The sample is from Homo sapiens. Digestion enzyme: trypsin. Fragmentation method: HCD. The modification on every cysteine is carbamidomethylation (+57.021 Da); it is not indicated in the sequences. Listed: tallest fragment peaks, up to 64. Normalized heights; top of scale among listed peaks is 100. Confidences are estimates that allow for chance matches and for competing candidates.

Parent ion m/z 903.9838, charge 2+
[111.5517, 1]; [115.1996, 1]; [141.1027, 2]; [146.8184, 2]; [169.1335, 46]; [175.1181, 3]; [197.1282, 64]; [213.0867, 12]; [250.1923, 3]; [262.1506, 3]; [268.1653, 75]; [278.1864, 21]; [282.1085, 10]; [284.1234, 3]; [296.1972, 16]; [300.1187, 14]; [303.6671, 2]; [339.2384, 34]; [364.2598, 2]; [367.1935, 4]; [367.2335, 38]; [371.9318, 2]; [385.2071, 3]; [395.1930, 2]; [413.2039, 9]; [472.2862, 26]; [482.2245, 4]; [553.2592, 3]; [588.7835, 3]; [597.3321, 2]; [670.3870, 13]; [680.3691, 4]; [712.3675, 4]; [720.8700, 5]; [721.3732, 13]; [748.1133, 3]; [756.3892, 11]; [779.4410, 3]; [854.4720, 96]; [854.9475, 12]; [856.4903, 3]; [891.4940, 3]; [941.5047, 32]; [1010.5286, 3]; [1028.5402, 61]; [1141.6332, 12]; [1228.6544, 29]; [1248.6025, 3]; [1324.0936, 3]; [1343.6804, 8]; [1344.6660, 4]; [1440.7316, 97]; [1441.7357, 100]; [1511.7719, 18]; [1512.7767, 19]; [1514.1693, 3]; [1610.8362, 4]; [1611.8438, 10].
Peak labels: y1 +R = 175.1181, y2 +S = 262.1506, y4 +PL = 472.2862, y6 +PT = 670.3870, y8 +PS = 854.4720, y9 +S = 941.5047, y10 +S = 1028.5402, y12 +SL = 1228.6544, y13 +D = 1343.6804, y14 +P = 1440.7316, y14^2 = 720.8700, y15 +A = 1511.7719, y15^2 = 756.3892, y16 +V = 1610.8362, b2 +VP = 197.1282, b3 +V = 296.1972, b4 +A = 367.2335, y10-H2O = 1010.5286, b3-H2O = 278.1864, a2 = 169.1335, a4 = 339.2384, int PD = 213.0867, int PVA = 268.1653, int PDS-H2O = 282.1085, int APD = 284.1234, int PDS = 300.1187, int LSSP = 385.2071, int PDSL = 413.2039, y14 M+1 = 1441.7357, y15 M+1 = 1512.7767
Sequence: VPVAPDSLSSPSPTPLSR
Confidence: 99%
Other contenders: none
Mods: none
Calculated mass: 1805.9523 Da
Precursor mass error: +0.4 ppm
Protein: Primary cilium assembly protein FAM149B1 (FAM149B1, Q96BN6)
Residues: 451-468
Observed mass: 1805.953 Da
Residues whose order the peaks leave open: V1-P2, S7-L8, P11-S12, P13-T14, P15-L16